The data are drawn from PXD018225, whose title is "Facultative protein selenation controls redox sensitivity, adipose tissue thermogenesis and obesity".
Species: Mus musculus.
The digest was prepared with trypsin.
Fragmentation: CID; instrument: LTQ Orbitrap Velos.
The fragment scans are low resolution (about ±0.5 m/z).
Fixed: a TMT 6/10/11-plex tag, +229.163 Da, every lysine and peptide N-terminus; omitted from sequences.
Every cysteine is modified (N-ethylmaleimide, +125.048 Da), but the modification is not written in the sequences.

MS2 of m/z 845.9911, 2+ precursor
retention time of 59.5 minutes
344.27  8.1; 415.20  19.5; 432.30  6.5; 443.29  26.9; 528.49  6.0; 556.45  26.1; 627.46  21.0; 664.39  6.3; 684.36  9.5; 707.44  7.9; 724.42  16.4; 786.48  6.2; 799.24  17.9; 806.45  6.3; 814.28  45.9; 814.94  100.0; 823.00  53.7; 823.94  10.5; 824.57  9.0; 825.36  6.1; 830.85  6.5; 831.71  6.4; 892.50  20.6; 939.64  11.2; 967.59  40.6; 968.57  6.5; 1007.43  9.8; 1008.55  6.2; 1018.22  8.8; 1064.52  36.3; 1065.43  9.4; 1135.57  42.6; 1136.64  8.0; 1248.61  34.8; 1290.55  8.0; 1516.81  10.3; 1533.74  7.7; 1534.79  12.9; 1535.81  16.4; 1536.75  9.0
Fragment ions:
1135.57,y11
967.59,b9
1064.52,y10
1248.61,y12
443.29,b3
556.45,b4
627.46,b5 or y5
892.50,y8
415.20,a3
724.42,y6
1516.81,b14
1007.43,y9
684.36,b6
1065.43,y10 M+1
344.27,b2
1290.55,b12
1136.64,y11 M+1
707.44,y6-17
968.57,b9 M+1
1008.55,y9 M+1
528.49,a4
Top candidate: GGVIAGS(+27.99)PAPPELIR, probability 0.90
PTMs: formylation on S7 | Formula: C73[13C]4H128N19[15N]O22 | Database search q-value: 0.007